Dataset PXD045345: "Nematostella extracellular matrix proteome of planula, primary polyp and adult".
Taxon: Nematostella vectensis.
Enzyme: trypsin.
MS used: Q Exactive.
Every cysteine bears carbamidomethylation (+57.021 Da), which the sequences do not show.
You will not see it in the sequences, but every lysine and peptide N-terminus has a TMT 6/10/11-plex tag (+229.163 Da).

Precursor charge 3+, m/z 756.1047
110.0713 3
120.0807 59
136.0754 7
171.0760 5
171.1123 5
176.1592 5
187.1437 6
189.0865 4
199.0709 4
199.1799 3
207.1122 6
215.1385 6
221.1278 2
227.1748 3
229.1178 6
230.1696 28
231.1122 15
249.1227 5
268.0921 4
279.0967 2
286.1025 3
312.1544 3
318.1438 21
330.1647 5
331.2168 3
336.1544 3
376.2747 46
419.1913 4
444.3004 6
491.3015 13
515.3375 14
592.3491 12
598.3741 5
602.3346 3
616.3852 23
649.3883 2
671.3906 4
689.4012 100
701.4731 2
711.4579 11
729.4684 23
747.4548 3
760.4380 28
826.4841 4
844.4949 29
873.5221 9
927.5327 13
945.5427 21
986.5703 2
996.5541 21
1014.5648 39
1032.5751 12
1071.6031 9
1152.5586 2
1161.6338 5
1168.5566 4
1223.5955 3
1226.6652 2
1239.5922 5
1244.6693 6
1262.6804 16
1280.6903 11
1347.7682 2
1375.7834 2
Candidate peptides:
1) TLATIDTSFTLLAPTDK (prob. 0.99)
Modified residues: only the fixed ones | Mass error: +2.2 ppm | Intensity explained: 85% | Bonds covered: 15 of 16 | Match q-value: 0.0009 | Measured neutral mass: 2265.292 Da | Order taken from the database: F9-T10
Peak identities: y1 at 376.2747; y2 at 491.3015; y3 at 592.3491; y4 at 689.4012; y5 at 760.4380; y6 at 873.5221; b1 at 331.2168; b2 at 444.3004; b3 at 515.3375; b4 at 616.3852; b5 at 729.4684; b6 at 844.4949; b7 at 945.5427; b8 at 1032.5751; b10 at 1280.6903; y4-H2O at 671.3906; b4-H2O at 598.3741; b5-H2O at 711.4579; b6-H2O at 826.4841; b7-H2O at 927.5327; b8-H2O at 1014.5648; b9-H2O at 1161.6338; b10-H2O at 1262.6804; a5 at 701.4731; int TS-H2O at 171.0760; int TI-CO at 187.1437; int TS at 189.0865; int LL-CO at 199.1799; int TI at 215.1385; int FT-CO at 221.1278; int LL at 227.1748; int ID at 229.1178; int FT-H2O at 231.1122; int FT at 249.1227; int TID-H2O at 312.1544; int TSF-H2O at 318.1438; int TID at 330.1647; int TSF at 336.1544; imm F at 120.0807; intact tag at 230.1696